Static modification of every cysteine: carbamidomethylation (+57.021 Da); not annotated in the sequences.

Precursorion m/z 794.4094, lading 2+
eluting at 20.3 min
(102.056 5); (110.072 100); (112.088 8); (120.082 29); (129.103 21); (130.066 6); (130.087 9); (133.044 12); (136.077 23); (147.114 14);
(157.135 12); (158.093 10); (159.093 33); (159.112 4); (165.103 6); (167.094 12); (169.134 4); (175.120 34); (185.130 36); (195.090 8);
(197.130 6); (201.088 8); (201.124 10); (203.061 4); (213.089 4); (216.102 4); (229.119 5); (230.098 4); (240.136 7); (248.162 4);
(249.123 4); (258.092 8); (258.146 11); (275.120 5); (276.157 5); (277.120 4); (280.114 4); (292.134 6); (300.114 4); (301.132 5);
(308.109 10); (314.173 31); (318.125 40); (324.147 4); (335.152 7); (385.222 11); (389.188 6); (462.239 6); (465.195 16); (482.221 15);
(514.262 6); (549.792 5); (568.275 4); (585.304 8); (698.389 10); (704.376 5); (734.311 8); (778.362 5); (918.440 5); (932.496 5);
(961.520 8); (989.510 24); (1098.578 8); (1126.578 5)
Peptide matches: {"RLDEAIFSGHWEK": "high"}
PTMs: none
Calculated monoisotopic mass: 1586.7841 Da
Precursor error: +12.7 ppm
Backbone bonds with an ion: 9 of 12
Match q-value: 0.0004
Marked peaks: 102.056 immonium E; 110.072 immonium H; 112.088 immonium R-NH3; 120.082 immonium F; 129.103 y1-H2O; 130.087 y1-NH3; 147.114 y1; 159.093 immonium W; 258.146 y2-H2O; 276.157 y2; 292.134 int. FSG; 314.173 int. EAI; 385.222 b3; 462.239 y3; 514.262 b4; 568.275 b5-NH3; 585.304 b5; 698.389 b6; 932.496 b8; 961.520 a9; 989.510 b9; 1098.578 a10; 1126.578 b10

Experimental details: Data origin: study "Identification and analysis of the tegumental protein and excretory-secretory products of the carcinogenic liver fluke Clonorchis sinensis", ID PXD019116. The study's record names Rattus norvegicus and Clonorchis sinensis. Recorded for this sample: time: adult stage. Protease used: trypsin. Acquisition instrument: LTQ Orbitrap Elite.